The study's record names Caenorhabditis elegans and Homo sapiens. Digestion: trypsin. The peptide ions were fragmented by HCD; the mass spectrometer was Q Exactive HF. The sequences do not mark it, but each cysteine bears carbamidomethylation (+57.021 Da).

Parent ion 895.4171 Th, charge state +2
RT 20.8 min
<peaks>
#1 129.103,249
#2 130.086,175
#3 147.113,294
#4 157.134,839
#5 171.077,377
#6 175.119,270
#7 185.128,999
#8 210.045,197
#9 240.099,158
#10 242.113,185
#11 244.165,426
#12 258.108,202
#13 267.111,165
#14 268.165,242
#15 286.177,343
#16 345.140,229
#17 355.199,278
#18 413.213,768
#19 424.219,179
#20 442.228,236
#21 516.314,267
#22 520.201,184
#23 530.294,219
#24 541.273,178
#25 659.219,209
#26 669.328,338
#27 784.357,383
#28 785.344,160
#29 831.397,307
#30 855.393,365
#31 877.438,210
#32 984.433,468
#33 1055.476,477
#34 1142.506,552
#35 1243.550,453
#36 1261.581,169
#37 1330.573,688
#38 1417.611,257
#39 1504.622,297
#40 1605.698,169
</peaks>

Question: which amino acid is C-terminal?
Lysine (K).

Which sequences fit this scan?
* ALTSSSTSAEADQQHEK - almost certain, 99%

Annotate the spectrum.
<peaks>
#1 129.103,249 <y1-H2O>
#2 130.086,175 <y1-NH3>
#3 147.113,294 <y1>
#4 157.134,839 <a2>
#5 171.077,377 <?>
#6 175.119,270 <?>
#7 185.128,999 <b2>
#8 210.045,197 <?>
#9 240.099,158 <?>
#10 242.113,185 <?>
#11 244.165,426 <?>
#12 258.108,202 <?>
#13 267.111,165 <?>
#14 268.165,242 <b3-H2O>
#15 286.177,343 <b3>
#16 345.140,229 <?>
#17 355.199,278 <b4-H2O>
#18 413.213,768 <y3>
#19 424.219,179 <?>
#20 442.228,236 <b5-H2O>
#21 516.314,267 <?>
#22 520.201,184 <?>
#23 530.294,219 <?>
#24 541.273,178 <y4>
#25 659.219,209 <?>
#26 669.328,338 <y5>
#27 784.357,383 <y6>
#28 785.344,160 <?>
#29 831.397,307 <?>
#30 855.393,365 <y7>
#31 877.438,210 <?>
#32 984.433,468 <y8>
#33 1055.476,477 <y9>
#34 1142.506,552 <y10>
#35 1243.550,453 <y11>
#36 1261.581,169 <?>
#37 1330.573,688 <y12>
#38 1417.611,257 <y13>
#39 1504.622,297 <?>
#40 1605.698,169 <y15>
</peaks>

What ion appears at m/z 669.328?
It is y5 at m/z 669.328: the last 5 residues (QQHEK), charge 1+.

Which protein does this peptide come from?
Nucleolar protein 6 (nol-6, Q95XY4, Caenorhabditis elegans), residues 537 to 553.